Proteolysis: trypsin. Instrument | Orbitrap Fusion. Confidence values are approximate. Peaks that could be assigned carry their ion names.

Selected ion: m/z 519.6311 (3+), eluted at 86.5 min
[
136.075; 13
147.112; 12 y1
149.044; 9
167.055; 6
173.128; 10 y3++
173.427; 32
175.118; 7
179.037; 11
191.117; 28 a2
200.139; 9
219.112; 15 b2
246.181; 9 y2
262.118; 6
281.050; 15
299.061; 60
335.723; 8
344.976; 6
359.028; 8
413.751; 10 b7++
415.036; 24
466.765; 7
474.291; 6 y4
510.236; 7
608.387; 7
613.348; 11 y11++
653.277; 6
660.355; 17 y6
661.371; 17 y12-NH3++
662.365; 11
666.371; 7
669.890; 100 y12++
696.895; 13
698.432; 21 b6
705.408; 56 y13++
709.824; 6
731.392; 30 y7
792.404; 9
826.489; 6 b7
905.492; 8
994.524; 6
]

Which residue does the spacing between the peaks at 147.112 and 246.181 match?
The residue matching the gap of 99.069 is valine (V), residue mass 99.068.

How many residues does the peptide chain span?
Peptide length = 14 residues.

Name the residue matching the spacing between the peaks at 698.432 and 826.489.
A difference of 128.057 is observed; it matches glutamine (Q), residue mass 128.059.

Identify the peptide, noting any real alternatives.
FALRPIQAGEEVVK
Match confidence: firm, 99%